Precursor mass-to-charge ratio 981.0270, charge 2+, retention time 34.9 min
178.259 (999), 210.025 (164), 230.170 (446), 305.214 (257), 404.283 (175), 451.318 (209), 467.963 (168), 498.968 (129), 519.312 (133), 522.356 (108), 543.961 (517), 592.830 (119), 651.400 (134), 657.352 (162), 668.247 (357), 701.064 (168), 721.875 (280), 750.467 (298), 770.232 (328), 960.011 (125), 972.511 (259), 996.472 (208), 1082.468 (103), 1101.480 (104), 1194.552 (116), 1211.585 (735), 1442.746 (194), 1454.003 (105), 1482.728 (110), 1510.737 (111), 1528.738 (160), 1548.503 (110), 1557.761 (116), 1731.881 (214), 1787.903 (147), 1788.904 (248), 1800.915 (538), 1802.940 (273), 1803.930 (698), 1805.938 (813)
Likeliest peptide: [+304.2071]-VDEERYDVEAK[+304.2071] [confident]
Modifications: a TMTpro tag on the N-terminus and a TMTpro tag on K11
Calculated monoisotopic mass: 1960.0399 Da
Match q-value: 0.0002
From protein: Troponin I, cardiac muscle (Tnni3, P48787)
Location: 108-118
Species: Mus musculus
Neutral mass: 1960.039 Da
Residues the ladder does not order: R5-D7
Peak identities:
ion	m/z
b7	1211.585
y4	750.467
y9^2	721.875
prec-17^2	972.511
tag ion	305.214
y1	451.318
y9	1442.746
b1	404.283
y8^2	657.352
y3	651.400
b2	519.312
y7^2	592.830
b7-17	1194.552
y10	1557.761
b10	1510.737
y2	522.356

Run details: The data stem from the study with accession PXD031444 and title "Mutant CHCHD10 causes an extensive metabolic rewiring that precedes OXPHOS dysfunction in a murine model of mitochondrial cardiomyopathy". Material from Mus musculus was analysed. Conditions of this sample: material: heart. The digesting enzyme was trypsin. Instrument and fragmentation method: Orbitrap Fusion Lumos, HCD.